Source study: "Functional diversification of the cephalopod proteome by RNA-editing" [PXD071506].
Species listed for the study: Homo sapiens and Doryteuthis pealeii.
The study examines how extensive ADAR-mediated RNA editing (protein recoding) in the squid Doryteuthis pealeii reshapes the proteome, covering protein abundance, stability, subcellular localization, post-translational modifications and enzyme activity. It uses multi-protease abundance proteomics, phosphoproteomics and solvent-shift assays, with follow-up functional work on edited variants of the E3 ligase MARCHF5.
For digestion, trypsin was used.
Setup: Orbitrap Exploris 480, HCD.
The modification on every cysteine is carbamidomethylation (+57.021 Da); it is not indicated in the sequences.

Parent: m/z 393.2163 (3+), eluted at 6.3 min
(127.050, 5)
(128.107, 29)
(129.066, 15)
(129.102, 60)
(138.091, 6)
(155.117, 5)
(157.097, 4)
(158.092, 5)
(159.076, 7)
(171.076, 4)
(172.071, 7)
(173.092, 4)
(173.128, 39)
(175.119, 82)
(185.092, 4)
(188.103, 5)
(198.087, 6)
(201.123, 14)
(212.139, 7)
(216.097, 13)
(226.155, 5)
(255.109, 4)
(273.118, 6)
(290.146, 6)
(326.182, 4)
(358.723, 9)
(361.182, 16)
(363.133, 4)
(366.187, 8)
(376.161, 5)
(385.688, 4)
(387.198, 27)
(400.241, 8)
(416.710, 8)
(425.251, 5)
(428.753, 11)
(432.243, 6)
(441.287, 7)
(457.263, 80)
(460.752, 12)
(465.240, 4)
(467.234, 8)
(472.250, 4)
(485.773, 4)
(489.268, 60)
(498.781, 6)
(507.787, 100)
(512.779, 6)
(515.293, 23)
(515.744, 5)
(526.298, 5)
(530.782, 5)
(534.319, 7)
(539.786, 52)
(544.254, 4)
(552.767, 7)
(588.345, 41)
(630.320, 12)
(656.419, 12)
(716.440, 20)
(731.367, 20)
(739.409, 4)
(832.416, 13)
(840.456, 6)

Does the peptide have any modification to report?
Reportable modification: yes; oxidation on M5.

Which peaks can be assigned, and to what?
y1 +R: 175.12
y2 +D: 290.15
y3 +A: 361.18
y5 +VK: 588.35
y6 +K: 716.44
y6^2+: 358.72
y7^2+ +M[Oxidation]: 432.24
y8^2+ +G: 460.75
y9^2+ +G: 489.27
y10^2+ +T: 539.79
b2 +VT: 201.12
y1-17: 158.09
y2-17: 273.12
y4-17: 472.25
y7-64^2+: 400.24
y8-64^2+: 428.75
y9-64^2+: 457.26
y10-64^2+: 507.79
y10-18^2+: 530.78
b6-64: 526.30
a2: 173.13
internal-TGG-18: 198.09
internal-TGG: 216.10
internal-TGGM[Oxidation]: 363.13

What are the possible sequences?
VTGGM[Oxidation]KVKADR (prob. 0.99)

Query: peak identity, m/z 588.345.
The ion y5 gives the peak at m/z 588.345; it corresponds to the last 5 residues (VKADR), charge 1+.

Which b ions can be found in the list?
b2.